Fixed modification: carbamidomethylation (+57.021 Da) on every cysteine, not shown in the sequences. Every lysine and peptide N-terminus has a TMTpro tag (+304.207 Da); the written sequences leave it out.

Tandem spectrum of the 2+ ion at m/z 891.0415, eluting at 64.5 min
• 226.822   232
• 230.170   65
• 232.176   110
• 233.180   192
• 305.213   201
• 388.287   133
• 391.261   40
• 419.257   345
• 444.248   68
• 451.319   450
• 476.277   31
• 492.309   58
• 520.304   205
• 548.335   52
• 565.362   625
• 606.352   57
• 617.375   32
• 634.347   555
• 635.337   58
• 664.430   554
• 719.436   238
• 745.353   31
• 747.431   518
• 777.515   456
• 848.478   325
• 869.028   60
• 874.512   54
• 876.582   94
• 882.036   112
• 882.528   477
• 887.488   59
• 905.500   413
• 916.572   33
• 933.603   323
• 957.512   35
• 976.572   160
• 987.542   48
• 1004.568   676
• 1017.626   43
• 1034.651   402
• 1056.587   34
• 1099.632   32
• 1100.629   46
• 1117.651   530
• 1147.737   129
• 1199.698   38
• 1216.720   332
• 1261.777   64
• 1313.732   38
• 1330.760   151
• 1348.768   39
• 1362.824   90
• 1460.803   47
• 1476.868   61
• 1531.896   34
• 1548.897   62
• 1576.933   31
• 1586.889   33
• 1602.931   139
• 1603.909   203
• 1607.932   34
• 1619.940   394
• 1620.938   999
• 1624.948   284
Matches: {"NTNITGVIVNK": 0.99}
Elemental formula: C66[13C]14H139N17[15N]4O23; Precursor mass error: -1.1 ppm; Explained intensity: 72%; Bond coverage: 10 of 10; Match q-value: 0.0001; Order taken from the database: none
Ions assigned: b7+ 1004.568, y2+ 565.362, b3+ 634.347, y3+ 664.430, b8+ 1117.651, b4+ 747.431, p-NH3++ 882.528, y4+ 777.515, y1+ 451.319, b6+ 905.500, y7+ 1034.651, b1+ 419.257, b9+ 1216.720, b5+ 848.478, y6+ 933.603, a4+ 719.436, b2+ 520.304, whole tag 305.213, a7+ 976.572, b10+ 1330.760, y8+ 1147.737, p-H2O++ 882.036, y5+ 876.582, y10+ 1362.824, y9+ 1261.777, b6-H2O+ 887.488, a2+ 492.309, a3+ 606.352, y2-NH3+ 548.335, b7-NH3+ 987.542, b8-NH3+ 1100.629, y7-NH3+ 1017.626, a1+ 391.261, b9-NH3+ 1199.698, b10-NH3+ 1313.732, y6-NH3+ 916.572, b8-H2O+ 1099.632

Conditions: Proteolysis: trypsin. The instrument was Orbitrap Fusion Lumos.